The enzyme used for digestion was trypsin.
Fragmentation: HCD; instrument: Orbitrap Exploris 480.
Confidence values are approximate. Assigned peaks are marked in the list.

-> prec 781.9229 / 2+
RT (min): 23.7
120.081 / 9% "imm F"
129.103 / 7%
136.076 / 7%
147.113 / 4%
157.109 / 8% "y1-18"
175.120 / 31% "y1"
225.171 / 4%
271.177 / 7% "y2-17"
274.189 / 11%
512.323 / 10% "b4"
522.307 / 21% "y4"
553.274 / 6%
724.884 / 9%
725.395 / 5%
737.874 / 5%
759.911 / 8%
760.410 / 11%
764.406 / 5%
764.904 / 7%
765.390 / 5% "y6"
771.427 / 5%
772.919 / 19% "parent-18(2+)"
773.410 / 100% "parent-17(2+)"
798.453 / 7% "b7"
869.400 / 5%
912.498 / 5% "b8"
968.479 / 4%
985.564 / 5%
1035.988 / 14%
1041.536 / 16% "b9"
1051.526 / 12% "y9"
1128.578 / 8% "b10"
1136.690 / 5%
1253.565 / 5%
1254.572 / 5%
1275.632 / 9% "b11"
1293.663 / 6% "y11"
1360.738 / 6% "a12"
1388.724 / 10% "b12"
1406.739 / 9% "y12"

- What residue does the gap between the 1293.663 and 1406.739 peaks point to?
  Gap 113.076: leucine or isoleucine (L/I), residue mass 113.084.

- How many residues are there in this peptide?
  13 residues long.

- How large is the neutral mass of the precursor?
  From (m/z − 1.00728) × 2 we get 1561.831 Da.

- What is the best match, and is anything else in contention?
  RLLENTANESFLR
Match confidence: 99%
Lower-ranked matches: none close

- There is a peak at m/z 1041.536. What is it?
  The signal at m/z 1041.536 is annotated b9: the first 9 residues (RLLENTANE), charge 1+.

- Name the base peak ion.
  The signal at m/z 773.410 corresponds to parent-17(2+), namely the whole peptide after loss of ammonia.

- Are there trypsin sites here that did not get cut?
  The missed-cleavage count is 1, with no cut after R1.